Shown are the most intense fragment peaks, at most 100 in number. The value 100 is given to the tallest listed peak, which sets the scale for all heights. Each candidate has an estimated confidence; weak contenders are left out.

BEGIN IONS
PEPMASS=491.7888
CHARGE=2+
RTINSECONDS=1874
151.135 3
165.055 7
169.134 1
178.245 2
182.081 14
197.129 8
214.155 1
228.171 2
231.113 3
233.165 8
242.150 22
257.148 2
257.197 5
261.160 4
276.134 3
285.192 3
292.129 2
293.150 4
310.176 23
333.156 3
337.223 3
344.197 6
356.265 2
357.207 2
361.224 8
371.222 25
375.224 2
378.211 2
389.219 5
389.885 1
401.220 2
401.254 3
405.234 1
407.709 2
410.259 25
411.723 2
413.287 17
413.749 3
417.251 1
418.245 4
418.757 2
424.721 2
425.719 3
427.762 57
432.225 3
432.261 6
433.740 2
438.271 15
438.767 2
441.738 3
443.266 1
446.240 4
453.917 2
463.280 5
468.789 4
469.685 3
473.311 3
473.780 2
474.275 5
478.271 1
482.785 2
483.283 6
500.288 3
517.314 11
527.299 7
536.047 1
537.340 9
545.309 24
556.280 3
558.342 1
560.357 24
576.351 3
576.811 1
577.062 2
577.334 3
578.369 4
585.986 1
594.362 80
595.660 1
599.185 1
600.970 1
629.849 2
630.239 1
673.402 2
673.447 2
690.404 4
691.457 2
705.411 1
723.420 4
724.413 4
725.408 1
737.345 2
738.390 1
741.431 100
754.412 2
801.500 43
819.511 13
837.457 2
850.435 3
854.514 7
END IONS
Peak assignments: {"182.081": "y1", "310.176": "y2", "438.271": "y3", "537.340": "y4", "594.362": "y5", "741.431": "y6", "371.222": "y6^2+", "854.514": "y7", "427.762": "y7^2+", "463.280": "y8^2+", "242.150": "b3", "389.219": "b4", "446.240": "b5", "545.309": "b6", "673.402": "b7", "801.500": "b8", "401.254": "b8^2+", "293.150": "y2-NH3", "577.334": "y5-NH3", "527.299": "b6-H2O", "214.155": "a3", "361.224": "a4", "418.245": "a5", "517.314": "a6", "482.785": "prec-H2O^2+", "228.171": "internal-VK", "233.165": "internal-IF-CO", "257.197": "internal-KK", "261.160": "internal-IF", "285.192": "internal-GVK", "356.265": "internal-VKK", "413.287": "internal-GVKK", "417.251": "internal-IFGV", "432.261": "internal-FGVK"}
Potential peptides:
#1 GAIFGVKKY (99%)
Modifications: none
Molecular formula: C48H75N11O11
Theoretical neutral mass: 981.5648 Da
Matched intensity: 70%
Bonds covered: 8 of 8
Species: Homo sapiens

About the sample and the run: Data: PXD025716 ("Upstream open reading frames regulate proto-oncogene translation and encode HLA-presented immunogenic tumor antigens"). The sample under study is from Homo sapiens. HLA class I immunoaffinity purification with pan-HLA antibody W6/32 from CD34-enriched progenitor cells; peptides separated on 25 cm PepMap nano-LC column, 90 min gradient, Orbitrap Fusion Lumos, data-dependent top-speed CID, m/z 400–650. Experimental condition: material: CD34-enriched hematopoietic progenitor cells from mobilized blood; clinical group: benign (no hematological malignancy); extract: HLA class I peptides (W6/32 immunoaffinity); method: nano-LC-MS/MS, Orbitrap Fusion Lumos, CID, positive. No enzymatic digestion preceded the measurement of these peptides. These are CID spectra.